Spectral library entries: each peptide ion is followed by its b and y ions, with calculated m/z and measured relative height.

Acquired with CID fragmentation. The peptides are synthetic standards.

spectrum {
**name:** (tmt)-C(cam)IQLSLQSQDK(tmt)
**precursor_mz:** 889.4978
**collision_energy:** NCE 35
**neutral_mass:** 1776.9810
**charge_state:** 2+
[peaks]
376.276 85 "y1"
390.201 28 "b1"
474.272 3 "y6^2"
491.303 15 "y2"
503.285 22 "b2"
517.788 2 "y7^2"
619.361 12 "y3"
631.344 59 "b3"
706.393 41 "y4"
744.428 57 "b4"
831.460 33 "b5"
834.452 79 "y5"
944.544 26 "b6"
947.536 24 "y6"
1034.568 72 "y7"
1072.602 34 "b7"
1147.652 43 "y8"
1159.634 10 "b8"
1275.711 34 "y9"
1287.693 9 "b9"
1388.795 21 "y10"
1402.720 100 "b10"
}

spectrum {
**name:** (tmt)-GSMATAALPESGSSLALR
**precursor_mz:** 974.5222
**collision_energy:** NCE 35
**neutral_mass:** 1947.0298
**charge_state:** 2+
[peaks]
287.192 1 "b1"
359.240 1 "y3"
374.224 7 "b2"
472.324 2 "y4"
505.264 15 "b3"
559.356 2 "y5"
576.301 17 "b4"
646.388 1 "y6"
677.349 19 "b5"
686.875 1 "y14^2"
703.410 5 "y7"
722.394 1 "y15^2"
748.386 30 "b6"
787.914 1 "y16^2"
790.442 26 "y8"
819.423 69 "b7"
831.430 2 "y17^2"
919.484 5 "y9"
932.507 82 "b8"
1016.537 100 "y10"
1029.560 1 "b9"
1129.621 24 "y11"
1158.603 10 "b10"
1200.658 26 "y12"
1245.635 3 "b11"
1271.695 19 "y13"
1302.656 1 "b12"
1372.743 20 "y14"
1389.688 2 "b13"
1443.780 12 "y15"
1476.720 2 "b14"
1574.821 5 "y16"
1589.804 3 "b15"
1660.841 3 "b16"
1661.853 5 "y17"
1773.925 7 "b17"
}

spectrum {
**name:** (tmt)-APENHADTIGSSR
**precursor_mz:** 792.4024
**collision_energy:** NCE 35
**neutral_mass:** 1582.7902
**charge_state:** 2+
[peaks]
301.207 26 "b1"
349.183 1 "y3"
406.204 5 "y4"
425.224 2 "b6^2"
472.233 1 "y9^2"
482.738 5 "b7^2"
519.289 5 "y5"
527.303 12 "b3"
529.255 3 "y10^2"
533.262 4 "b8^2"
589.804 3 "b9^2"
593.776 1 "y11^2"
618.315 4 "b10^2"
620.336 100 "y6"
641.346 8 "b4"
642.302 30 "y12^2"
705.347 3 "b12^2"
735.363 10 "y7"
778.405 9 "b5"
806.400 10 "y8"
849.442 6 "b6"
943.459 10 "y9"
964.469 72 "b7"
1057.502 17 "y10"
1065.516 3 "b8"
1178.600 5 "b9"
1186.545 2 "y11"
1235.622 2 "b10"
1283.597 61 "y12"
1409.686 4 "b12"
}

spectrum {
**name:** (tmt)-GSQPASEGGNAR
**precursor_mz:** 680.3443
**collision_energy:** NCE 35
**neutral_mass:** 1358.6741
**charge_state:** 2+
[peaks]
246.156 2 "y2"
287.192 8 "b1"
374.224 16 "b2"
417.220 2 "y4"
429.707 1 "y9^2"
474.242 80 "y5"
502.282 68 "b3"
599.335 5 "b4"
603.284 7 "y6"
670.372 26 "b5"
690.317 7 "y7"
757.404 16 "b6"
761.354 6 "y8"
858.406 100 "y9"
886.447 50 "b7"
943.468 6 "b8"
986.465 8 "y10"
1000.490 6 "b9"
1073.497 9 "y11"
1114.533 11 "b10"
1185.570 14 "b11"
}

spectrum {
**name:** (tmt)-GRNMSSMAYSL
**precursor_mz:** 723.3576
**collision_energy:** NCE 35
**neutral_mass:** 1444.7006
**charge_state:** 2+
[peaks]
219.134 3 "y2"
382.197 1 "y3"
388.208 1 "b5^2"
431.724 5 "b6^2"
443.293 4 "b2"
453.234 1 "y4"
497.244 18 "b7^2"
532.763 62 "b8^2"
557.336 5 "b3"
580.265 1 "y10^2"
584.275 3 "y5"
614.294 66 "b9^2"
657.810 100 "b10^2"
671.307 4 "y6"
688.376 5 "b4"
758.339 3 "y7"
775.408 2 "b5"
862.440 2 "b6"
993.481 8 "b7"
1064.518 23 "b8"
1159.523 2 "y10"
1227.581 9 "b9"
1314.613 1 "b10"
}